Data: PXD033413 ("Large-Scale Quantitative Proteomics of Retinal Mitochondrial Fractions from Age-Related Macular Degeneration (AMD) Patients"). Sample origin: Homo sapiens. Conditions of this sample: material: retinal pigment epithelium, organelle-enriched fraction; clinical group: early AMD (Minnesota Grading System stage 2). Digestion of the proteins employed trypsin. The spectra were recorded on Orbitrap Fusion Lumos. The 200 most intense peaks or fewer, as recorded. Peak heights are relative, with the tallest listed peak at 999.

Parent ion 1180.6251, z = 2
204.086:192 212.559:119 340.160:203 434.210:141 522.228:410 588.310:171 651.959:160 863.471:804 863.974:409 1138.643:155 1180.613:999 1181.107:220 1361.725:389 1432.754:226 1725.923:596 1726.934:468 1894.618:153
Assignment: [-17.0265]-QAPGQGLPPVAPILNAHQPSTQR (low, 60%); else other (low, 40%)
Measured neutral mass: 2359.236 Da
Ions assigned: y_5 at 588.31, y_12 at 1361.73, y_13 at 1432.75, y_16 at 1725.92, y_16^2 at 863.47, b_6 at 522.23, internal-PGQG at 340.16, internal-AHQP at 434.21, y_16^2 13C at 863.97, y_16 13C at 1726.93